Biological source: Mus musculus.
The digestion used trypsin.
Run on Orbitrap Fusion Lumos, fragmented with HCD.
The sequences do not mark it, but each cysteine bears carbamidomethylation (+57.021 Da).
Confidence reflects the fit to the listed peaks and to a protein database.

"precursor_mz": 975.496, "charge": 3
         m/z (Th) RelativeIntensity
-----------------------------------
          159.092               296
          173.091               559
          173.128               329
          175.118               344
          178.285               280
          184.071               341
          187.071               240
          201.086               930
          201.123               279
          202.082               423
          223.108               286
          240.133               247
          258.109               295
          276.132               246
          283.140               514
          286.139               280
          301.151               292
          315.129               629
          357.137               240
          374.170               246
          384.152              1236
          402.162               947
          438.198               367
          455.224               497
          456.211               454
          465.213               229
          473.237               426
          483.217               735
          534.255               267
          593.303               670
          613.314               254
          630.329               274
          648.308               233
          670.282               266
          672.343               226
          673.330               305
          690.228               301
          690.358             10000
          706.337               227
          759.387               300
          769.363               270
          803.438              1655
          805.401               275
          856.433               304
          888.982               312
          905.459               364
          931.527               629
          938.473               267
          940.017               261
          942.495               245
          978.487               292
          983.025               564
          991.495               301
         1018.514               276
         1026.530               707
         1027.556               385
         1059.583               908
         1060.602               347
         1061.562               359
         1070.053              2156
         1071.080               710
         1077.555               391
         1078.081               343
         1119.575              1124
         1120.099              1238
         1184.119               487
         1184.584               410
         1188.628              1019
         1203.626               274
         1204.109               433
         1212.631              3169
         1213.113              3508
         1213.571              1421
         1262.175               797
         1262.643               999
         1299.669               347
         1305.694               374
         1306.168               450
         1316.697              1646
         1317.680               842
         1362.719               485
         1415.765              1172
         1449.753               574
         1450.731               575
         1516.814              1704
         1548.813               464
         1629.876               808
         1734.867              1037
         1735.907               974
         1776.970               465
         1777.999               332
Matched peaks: 175.118 [y1+], 593.303 [y5+], 690.358 [y6+], 803.438 [y7+], 931.527 [y8+], 1059.583 [y9+], 1188.628 [y10+], 1316.697 [y11+], 1415.765 [y12+], 1516.814 [y13+], 1629.876 [y14+], 1776.970 [y15+], 888.982 [y15++], 983.025 [y17++], 1026.530 [y18++], 1070.053 [y19++], 1119.575 [y20++], 1184.119 [y21++], 1212.631 [y22++], 1262.175 [y23++], 1305.694 [y24++], 1362.719 [y25++], 201.086 [b2+], 315.129 [b3+], 402.162 [b4+], 672.343 [y6-H2O+], 673.330 [y6-NH3+], 1299.669 [y11-NH3+], 1061.562 [y19-NH3++], 1203.626 [y22-H2O++], 1204.109 [y22-NH3++], 384.152 [b4-H2O+], 483.217 [b5-H2O+], 173.091 [a2+], 374.170 [a4+], 173.128 [int TV-CO], 184.071 [int NS-H2O], 187.071 [int GE], 201.123 [int TV], 202.082 [int NS], 258.109 [int QE], 283.140 [int NSV-H2O], 286.139 [int VGE], 301.151 [int NSV]
Top hit: AENSVGEVSSSTFLTVQEQKLPPSFSR
Conf.: 99%
Mods: none | Formula: C127H202N34O45 | Backbone bonds with an ion: 21 of 26 | Species: Mus musculus | Precursor neutral mass: 2923.466 Da | Residues whose order the peaks leave open: A1-E2, S11-T12, P23-S26